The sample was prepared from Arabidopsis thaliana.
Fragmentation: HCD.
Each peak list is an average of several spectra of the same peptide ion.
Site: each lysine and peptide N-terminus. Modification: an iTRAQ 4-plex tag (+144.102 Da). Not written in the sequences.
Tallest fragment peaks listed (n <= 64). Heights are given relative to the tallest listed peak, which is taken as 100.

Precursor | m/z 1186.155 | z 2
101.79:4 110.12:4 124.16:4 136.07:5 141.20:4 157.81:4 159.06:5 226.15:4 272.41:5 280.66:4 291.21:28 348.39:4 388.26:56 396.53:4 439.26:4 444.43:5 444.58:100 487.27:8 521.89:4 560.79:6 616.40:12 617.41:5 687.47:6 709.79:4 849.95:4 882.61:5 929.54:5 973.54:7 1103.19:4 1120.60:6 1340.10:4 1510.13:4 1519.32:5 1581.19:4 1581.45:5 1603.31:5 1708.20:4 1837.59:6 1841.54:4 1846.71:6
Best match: KAQVEEFYVITWNSPK
Confidence: fairly high
Mods: only the fixed ones | Elemental formula: C103[13C]9H171N24[15N]3O29 | Matched intensity: 32% | Backbone bonds with an ion: 5 of 15 | Order not shown by the fragments: K1-Q3, V4-E6, Y8-S14
Peak annotations: 136.07 imm. Y | 291.21 y1 | 388.26 y2 | 616.40 b3 | 617.41 b3 M+1 | 973.54 b6 | 1120.60 b7